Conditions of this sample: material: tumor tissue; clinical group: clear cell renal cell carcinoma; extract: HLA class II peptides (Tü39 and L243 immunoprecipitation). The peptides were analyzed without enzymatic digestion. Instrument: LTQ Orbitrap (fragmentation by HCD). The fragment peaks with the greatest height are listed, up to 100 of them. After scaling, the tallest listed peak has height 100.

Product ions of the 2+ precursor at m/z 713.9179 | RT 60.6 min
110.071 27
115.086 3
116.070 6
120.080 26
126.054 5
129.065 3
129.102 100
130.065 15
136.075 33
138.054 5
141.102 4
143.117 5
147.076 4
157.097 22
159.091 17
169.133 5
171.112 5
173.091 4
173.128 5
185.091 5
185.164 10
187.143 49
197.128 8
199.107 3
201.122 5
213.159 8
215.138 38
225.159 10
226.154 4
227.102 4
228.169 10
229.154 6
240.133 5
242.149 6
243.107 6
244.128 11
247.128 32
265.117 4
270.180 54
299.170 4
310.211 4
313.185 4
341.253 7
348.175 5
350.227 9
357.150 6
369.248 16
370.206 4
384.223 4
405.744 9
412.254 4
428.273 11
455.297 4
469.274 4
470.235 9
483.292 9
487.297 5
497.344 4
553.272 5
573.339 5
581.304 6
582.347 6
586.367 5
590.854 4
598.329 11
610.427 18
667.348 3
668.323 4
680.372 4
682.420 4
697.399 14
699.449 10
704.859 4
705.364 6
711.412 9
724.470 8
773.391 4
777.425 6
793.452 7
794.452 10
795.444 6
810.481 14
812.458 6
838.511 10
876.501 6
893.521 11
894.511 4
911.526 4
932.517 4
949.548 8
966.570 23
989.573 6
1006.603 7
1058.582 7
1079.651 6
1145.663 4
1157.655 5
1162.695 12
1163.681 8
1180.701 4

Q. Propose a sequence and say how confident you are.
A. GVIVKINNQLTLD [almost certain, 99%]

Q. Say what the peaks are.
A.
* 129.102 = a2
* 157.097 = b2
* 247.128 = y2
* 270.180 = b3
* 341.253 = a4
* 348.175 = y3
* 357.150 = internal NNQ
* 369.248 = b4
* 455.297 = internal VKIN
* 470.235 = internal INNQ
* 497.344 = b5
* 582.347 = b11-NH3++
* 590.854 = b11++
* 610.427 = b6
* 724.470 = b7
* 838.511 = b8
* 949.548 = b9-NH3
* 966.570 = b9
* 1058.582 = y9
* 1079.651 = b10
* 1157.655 = y10
* 1162.695 = b11-H2O
* 1163.681 = b11-NH3
* 1180.701 = b11

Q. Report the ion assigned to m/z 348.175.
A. The m/z 348.175 peak is y3, meaning the last 3 residues (TLD), charge 1+.

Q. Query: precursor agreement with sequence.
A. A theoretical m/z of 713.9168 puts the error at +1.5 ppm.

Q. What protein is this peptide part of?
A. Apolipoprotein B-100 (APOB, P04114), residues 2872 to 2884.

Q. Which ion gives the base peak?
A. The peak at m/z 129.102 is the ion a2, which here means the first 2 residues (GV), charge 1+, minus CO.